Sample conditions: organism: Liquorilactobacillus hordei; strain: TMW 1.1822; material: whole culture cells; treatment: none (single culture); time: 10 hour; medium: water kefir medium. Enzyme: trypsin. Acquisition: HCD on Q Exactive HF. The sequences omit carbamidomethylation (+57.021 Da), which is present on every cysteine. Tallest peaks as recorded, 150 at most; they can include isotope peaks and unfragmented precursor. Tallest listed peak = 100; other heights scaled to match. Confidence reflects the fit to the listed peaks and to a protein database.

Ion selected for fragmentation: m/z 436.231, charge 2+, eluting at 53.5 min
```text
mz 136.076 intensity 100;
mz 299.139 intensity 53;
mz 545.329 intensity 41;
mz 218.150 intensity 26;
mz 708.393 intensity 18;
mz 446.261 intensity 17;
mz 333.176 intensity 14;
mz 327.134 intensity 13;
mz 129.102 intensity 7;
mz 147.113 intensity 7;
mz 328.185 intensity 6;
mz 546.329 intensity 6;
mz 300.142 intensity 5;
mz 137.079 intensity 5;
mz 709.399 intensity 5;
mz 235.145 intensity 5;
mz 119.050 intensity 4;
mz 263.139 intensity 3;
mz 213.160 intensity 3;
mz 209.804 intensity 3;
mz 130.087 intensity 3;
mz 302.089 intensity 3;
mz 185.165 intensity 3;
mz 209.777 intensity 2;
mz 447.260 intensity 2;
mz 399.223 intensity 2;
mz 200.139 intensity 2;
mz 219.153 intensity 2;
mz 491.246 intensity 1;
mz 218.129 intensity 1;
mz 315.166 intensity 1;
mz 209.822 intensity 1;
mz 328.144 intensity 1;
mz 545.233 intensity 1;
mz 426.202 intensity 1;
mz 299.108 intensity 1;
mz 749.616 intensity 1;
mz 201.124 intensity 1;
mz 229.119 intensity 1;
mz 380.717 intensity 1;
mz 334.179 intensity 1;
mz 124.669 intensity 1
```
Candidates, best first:
1. YYVLDAK (99%)
Modifications: none
Molecular formula: C42H62N8O12
Matched intensity: 95%
Bonds covered: 6 of 6
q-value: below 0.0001
Species: Liquorilactobacillus nagelii
Fragment annotation: y1 at 147.113, y2 at 218.150, y3 at 333.176, y4 at 446.261, y5 at 545.329, y6 at 708.393, b2 at 327.134, b3 at 426.202, y1-H2O at 129.102, y1-NH3 at 130.087, y2-H2O at 200.139, y2-NH3 at 201.124, y3-H2O at 315.166, a2 at 299.139, VL-CO internal at 185.165, VL internal at 213.160, LD internal at 229.119, YV-CO internal at 235.145, YV internal at 263.139, VLD internal at 328.185, VLDA internal at 399.223, YVLD internal at 491.246, imm Y at 136.076, imm Y M+1 at 137.079, y2 M+1 at 219.153, a2 M+1 at 300.142, y3 M+1 at 334.179, y4 M+1 at 447.260, y5 M+1 at 546.329, y6 M+1 at 709.399